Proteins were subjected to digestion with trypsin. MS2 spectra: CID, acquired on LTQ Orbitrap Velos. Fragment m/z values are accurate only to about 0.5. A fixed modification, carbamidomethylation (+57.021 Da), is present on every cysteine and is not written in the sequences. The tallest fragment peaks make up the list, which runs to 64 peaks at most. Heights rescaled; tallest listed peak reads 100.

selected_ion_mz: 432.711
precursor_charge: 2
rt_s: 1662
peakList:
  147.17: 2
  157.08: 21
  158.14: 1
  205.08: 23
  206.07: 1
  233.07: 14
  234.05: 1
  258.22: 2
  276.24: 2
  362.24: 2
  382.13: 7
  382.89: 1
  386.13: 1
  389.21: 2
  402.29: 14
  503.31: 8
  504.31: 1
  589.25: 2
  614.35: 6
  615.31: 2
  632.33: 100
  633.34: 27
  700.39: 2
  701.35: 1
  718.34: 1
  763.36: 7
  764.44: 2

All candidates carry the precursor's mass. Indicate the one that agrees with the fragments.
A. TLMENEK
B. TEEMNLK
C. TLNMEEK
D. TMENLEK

TMENLEK, listed as D.

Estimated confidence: near certain, 99%
Peaks accounted for:
  147.17 y1
  205.08 a2
  233.07 b2
  382.13 y6++
  503.31 y4
  504.31 y4 M+1
  589.25 b5
  614.35 y5-H2O
  632.33 y5
  633.34 y5 M+1
  718.34 b6
  763.36 y6
  764.44 y6 M+1